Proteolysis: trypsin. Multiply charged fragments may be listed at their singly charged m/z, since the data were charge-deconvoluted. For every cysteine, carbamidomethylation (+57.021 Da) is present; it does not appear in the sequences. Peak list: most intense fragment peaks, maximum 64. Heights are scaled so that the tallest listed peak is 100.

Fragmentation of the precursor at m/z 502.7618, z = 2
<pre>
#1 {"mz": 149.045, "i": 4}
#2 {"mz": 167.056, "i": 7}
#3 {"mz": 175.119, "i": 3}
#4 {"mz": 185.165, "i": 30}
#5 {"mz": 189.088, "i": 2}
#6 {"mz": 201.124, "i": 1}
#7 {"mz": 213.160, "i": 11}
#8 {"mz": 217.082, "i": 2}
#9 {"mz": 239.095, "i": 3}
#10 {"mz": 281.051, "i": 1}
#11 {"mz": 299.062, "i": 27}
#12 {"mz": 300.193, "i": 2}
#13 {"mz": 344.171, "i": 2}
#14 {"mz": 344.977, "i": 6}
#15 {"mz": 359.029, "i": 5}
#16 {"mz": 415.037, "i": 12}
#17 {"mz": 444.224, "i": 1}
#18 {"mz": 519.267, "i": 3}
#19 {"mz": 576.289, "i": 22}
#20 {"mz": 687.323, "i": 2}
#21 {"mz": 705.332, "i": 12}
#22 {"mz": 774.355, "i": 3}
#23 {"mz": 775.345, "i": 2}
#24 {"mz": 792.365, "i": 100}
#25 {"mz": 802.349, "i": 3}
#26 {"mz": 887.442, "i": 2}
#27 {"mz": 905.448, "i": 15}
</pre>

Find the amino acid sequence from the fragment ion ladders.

The precursor is at m/z 502.7618, its charge is 2+, and its neutral mass is 1003.509 Da.

The y-ion series, read from the C-terminus, with a start of 19.018 (water plus a proton):
y1 175.119: +156.101 = R
y? 519.267: +344.148 = a stretch of undetermined residues
y? 576.289: +57.022 = G
y? 705.332: +129.043 = E
y? 792.365: +87.033 = S
y? 905.448: +113.083 = L/I
From the final y ion to the full peptide (MH+): 99.07 = V

b series (read from the N-terminus; start 1.007, a proton):
b2 213.160: +212.153 = a gap (could be L/I + V, in either order)
b3 300.193: +87.033 = S

What the steps support is VLSEG[gap 344.148]R; they leave the rest open. Leu and Ile weigh the same, so both are written L.

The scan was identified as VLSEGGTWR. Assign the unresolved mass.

GTW accounts for the 344.148 gap (calc. 344.148).
Calculated mass 1003.509 Da; observed 1003.509 Da.

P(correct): 99%
Annotated peaks: 175.12 [y_1+] | 185.17 [a_2+] | 189.09 [int(SE-CO)] | 201.12 [int(LS)] | 213.16 [b_2+] | 217.08 [int(SE)] | 300.19 [b_3+] | 344.17 [y_2-NH3+] | 444.22 [y_8-H2O++] | 519.27 [y_4+] | 576.29 [y_5+] | 687.32 [y_6-H2O+] | 705.33 [y_6+] | 774.36 [y_7-H2O+] | 775.35 [y_7-NH3+] | 792.37 [y_7+] | 887.44 [y_8-H2O+] | 905.45 [y_8+]